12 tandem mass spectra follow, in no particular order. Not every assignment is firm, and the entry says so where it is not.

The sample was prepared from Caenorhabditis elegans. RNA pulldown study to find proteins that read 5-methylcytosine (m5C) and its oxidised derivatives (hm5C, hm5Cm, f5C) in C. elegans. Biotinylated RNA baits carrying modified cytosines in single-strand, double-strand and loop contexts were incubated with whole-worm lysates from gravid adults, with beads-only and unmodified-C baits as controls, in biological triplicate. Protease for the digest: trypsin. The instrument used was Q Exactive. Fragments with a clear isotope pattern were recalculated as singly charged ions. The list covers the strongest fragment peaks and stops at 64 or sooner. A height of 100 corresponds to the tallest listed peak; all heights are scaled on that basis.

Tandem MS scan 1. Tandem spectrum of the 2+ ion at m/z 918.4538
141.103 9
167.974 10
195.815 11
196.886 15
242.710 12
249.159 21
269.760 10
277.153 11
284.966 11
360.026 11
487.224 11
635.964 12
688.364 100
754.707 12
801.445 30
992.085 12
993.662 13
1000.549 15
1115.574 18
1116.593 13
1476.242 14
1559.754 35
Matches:
1) IYSEDIDAQLPSELSR	90%
Mods: none
Mass error: -1.0 ppm
Protein match: Structural maintenance of chromosomes protein 5 (smc-5, Q18237)
Residues: 509-524
Peak identities:
  688.364 y6
  801.445 y7
  1000.549 y9
  1115.574 y10
  1559.754 y14
  277.153 b2
  249.159 a2

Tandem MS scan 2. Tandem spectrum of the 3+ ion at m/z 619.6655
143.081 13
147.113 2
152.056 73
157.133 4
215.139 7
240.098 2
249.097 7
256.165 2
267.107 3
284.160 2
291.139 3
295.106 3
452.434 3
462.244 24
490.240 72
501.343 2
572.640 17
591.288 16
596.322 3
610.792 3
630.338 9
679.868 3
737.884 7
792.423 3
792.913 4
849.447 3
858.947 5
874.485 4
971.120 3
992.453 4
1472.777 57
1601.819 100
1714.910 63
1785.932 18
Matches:
1) AALENVLRTESERGPSK	90%
Mods: none
Mass error: -0.3 ppm
Protein match: Nop domain-containing protein (nol-58, O45012)
Residues: 388-404
Peak identities:
  147.113 y1
  630.338 y11^2
  679.868 y12^2
  1472.777 y13
  1601.819 y14
  1714.910 y15
  1785.932 y16
  143.081 b2
  256.165 b3
  849.447 y15-17^2

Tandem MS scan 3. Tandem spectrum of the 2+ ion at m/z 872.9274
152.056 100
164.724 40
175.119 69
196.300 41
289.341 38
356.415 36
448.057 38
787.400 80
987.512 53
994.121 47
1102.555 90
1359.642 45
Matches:
1) IGNTEQDISAANDQLR	90%
Mods: none
Mass error: +0.9 ppm
Protein match: Structural maintenance of chromosomes protein 3 (smc-3, B2FDA8)
Residues: 484-499
Peak identities:
  175.119 y1
  787.400 y7
  987.512 y9
  1102.555 y10
  1359.642 y12

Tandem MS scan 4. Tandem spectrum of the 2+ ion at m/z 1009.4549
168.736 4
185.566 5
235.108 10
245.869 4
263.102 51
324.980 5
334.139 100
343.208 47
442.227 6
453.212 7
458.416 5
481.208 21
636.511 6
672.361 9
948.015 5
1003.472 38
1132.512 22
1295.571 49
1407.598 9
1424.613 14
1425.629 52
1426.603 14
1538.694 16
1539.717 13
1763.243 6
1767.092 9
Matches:
1) DFAFIEYESEDLSEPAR	99%
Mods: none
Mass error: -0.0 ppm
Protein match: RRM domain-containing protein (rnp-3, Q21323)
Residues: 180-196
Peak identities:
  343.208 y3
  672.361 y6
  1003.472 y9
  1132.512 y10
  1295.571 y11
  1424.613 y12
  263.102 b2
  334.139 b3
  481.208 b4
  1407.598 y12-17
  235.108 a2
  453.212 a4

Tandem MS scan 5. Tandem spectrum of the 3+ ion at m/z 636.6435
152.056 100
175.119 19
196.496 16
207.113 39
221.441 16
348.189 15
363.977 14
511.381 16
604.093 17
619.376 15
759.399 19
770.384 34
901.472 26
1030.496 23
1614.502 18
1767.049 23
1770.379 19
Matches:
1) SFITTDVNPYFDSFVR	90%
Mods: none
Mass error: -0.8 ppm
Protein match: Leucine--tRNA ligase (lars-1, Q09996)
Residues: 201-216
Peak identities:
  175.119 y1
  770.384 y6
  1030.496 y8
  348.189 b3
  207.113 a2

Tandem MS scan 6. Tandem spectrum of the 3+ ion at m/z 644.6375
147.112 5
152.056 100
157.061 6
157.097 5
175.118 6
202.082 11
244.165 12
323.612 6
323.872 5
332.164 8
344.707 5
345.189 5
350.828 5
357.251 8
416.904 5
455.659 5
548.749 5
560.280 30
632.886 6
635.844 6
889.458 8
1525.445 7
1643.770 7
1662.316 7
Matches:
1) SNLDDDQNVENPAYIPK	90%
Mods: none
Mass error: -0.1 ppm
Protein match: Protein CASC3 (casc-3, G5EDE4)
Residues: 79-95
Peak identities:
  147.112 y1
  244.165 y2
  357.251 y3
  344.707 y6^2
  202.082 b2

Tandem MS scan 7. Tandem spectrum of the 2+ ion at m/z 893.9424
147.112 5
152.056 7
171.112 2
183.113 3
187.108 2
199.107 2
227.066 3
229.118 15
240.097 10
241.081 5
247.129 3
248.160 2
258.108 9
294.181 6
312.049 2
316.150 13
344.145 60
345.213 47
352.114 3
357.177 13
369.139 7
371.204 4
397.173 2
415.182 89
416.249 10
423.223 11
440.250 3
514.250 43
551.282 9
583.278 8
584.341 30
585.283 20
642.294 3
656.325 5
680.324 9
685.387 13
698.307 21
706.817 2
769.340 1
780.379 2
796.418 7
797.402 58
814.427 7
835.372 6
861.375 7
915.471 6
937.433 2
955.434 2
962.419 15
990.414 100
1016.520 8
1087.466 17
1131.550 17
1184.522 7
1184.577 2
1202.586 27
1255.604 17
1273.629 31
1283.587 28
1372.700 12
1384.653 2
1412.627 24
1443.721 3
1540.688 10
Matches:
1) (+42.01)-SDVAVAADTTETPAAPTK	99%
Mods: acetylation on the N-terminus
Mass error: +3.9 ppm
Protein match: Histone H1.4 (hil-4, O17536)
Residues: 2-19
Peak identities:
  147.112 y1
  248.160 y2
  345.213 y3
  416.249 y4
  584.341 y6
  685.387 y7
  814.427 y8
  915.471 y9
  1016.520 y10
  1131.550 y11
  1202.586 y12
  1273.629 y13
  1372.700 y14
  1443.721 y15
  344.145 b3
  415.182 b4
  514.250 b5
  585.283 b6
  656.325 b7
  796.418 y8-18
  797.402 y8-17
  1184.577 y12-18
  1255.604 y13-18
  227.066 b2-18
  397.173 b4-18
  955.434 b10-18
  316.150 a3
  171.112 VA internal
  199.107 TP internal
  258.108 AAD internal
  357.177 VAAD internal

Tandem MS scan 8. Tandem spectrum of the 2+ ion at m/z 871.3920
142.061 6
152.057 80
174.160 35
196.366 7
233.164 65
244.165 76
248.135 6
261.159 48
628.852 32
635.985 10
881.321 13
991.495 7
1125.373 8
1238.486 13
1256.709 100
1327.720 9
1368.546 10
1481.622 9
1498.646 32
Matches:
1) LFLEDYDDEKDDPK	60%
2) none of these	40%
Peak identities:
  244.165 y2
  1368.546 y11
  1481.622 y12
  261.159 b2
  233.164 a2

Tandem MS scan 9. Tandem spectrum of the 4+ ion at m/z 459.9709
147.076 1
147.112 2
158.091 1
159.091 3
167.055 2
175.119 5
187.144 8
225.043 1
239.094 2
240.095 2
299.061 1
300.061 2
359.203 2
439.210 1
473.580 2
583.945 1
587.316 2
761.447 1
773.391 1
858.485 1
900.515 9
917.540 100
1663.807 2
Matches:
1) SSEDSRPAPHWLDSPR	90%
Mods: none
Mass error: -0.3 ppm
Protein match: Serine/threonine-protein phosphatase 4 regulatory subunit 1 (ppfr-1, G5ECH5)
Residues: 104-119
Peak identities:
  175.119 y1
  359.203 y3
  587.316 y5
  773.391 y6
  473.580 y12^3
  583.945 y15^3
  158.091 y1-17
  147.076 a2
  159.091 imm. W

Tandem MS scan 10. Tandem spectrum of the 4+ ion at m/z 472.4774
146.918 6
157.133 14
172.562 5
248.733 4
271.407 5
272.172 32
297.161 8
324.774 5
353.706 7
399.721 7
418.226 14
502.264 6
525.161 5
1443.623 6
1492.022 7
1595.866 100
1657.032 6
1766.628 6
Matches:
1) RAHVEIEYEEETEPR	90%
Mods: none
Mass error: -0.1 ppm
Protein match: Protein MAK16 homolog (C16A3.6, Q18035)
Residues: 304-318
Peak identities:
  272.172 y2
  502.264 y4
  297.161 b5^2
  353.706 b6^2
  418.226 b7^2

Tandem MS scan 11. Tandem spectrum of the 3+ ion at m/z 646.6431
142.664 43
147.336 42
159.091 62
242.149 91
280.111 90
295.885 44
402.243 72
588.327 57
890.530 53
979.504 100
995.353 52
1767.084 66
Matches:
1) IQC(+57.02)FIC(+57.02)HDYIWGIGR	90%
Mods: carbamidomethylation on C3 and carbamidomethylation on C6
Mass error: -0.1 ppm
Protein match: Protein kinase C-like 3 (pkc-3, Q19266)
Residues: 139-153
Peak identities:
  402.243 y4
  588.327 y5
  979.504 y8
  242.149 b2
  159.091 imm. W

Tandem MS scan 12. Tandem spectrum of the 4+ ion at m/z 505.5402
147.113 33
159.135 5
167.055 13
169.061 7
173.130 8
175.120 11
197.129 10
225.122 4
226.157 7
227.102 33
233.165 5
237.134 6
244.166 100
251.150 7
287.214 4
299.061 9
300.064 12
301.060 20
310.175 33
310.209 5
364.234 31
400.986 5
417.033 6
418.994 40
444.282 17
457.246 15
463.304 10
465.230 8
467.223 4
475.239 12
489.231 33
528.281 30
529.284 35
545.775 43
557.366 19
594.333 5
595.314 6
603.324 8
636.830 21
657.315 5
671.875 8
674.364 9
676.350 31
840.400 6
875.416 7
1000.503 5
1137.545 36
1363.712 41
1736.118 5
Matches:
1) ILHVVDPFRGDNVLSIPK	90%
Mods: none
Mass error: +0.2 ppm
Protein match: 4Fe-4S ferredoxin-type domain-containing protein (cid-1, Q09409)
Residues: 614-631
Peak identities:
  147.113 y1
  244.166 y2
  444.282 y4
  557.366 y5
  671.875 y12^2
  364.234 b3
  463.304 b4
  1363.712 b12
  226.157 y2-18